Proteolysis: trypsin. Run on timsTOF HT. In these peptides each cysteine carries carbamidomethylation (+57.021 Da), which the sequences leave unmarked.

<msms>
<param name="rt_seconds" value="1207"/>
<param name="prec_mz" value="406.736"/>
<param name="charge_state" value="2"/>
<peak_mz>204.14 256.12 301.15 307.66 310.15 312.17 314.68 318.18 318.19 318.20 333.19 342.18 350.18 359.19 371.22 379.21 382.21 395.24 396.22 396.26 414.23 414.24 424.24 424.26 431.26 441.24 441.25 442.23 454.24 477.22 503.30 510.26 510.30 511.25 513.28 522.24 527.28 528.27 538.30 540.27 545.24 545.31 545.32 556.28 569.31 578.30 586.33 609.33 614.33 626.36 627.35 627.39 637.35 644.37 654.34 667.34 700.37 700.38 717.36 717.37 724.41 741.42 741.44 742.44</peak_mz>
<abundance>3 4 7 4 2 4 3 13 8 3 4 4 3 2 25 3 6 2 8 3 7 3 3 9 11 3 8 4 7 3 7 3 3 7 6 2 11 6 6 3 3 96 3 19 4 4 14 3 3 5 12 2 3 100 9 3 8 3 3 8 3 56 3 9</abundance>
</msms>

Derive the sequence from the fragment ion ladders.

Given a precursor m/z of 406.736 and a charge of 2+, the neutral mass equals 811.457 Da.

Starting from water plus a proton (19.018), the y series reads from the C-terminus:
y2 204.14: +185.12 = a gap that fits G + K (order open)
y3 318.18: +114.04 = N
y4 431.26: +113.08 = L/I
y5 545.31: +114.05 = N
y6 644.37: +99.06 = V
y7 741.42: +97.05 = P
Between the last y ion and the whole peptide (MH+): 71.04 = A

b ladder (N-terminus first), start = proton (1.007):
b(n) 382.21: +381.20 = an unassigned stretch
b(n) 609.33: +227.12 = a gap that fits A + R, or L/I + N, or Q + V (order open)
From the last b ion to the whole peptide (MH+ - H2O): 185.12 = a gap that fits G + K (order open)

Combined: APVNLN{185.12}. These steps give only the mass of each gap. Leu and Ile weigh the same, so both are written L.

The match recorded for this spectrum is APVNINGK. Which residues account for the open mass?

Gap 185.12 -> GK (185.116)
Calculated mass 811.455 Da; observed 811.457 Da.

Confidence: high
Matched peaks: y6+ 644.37; y5+ 545.31; y7+ 741.42; y7++ 371.22; y3+ 318.18; y6-NH3+ 627.35; y4+ 431.26; internal-PVNI 424.26; internal-VNIN 441.25; y3-NH3+ 301.15; y4-NH3+ 414.23; b4+ 382.21; internal-PVNIN 538.30; y5-NH3+ 528.27; internal-NIN 342.18; y2+ 204.14; b6+ 609.33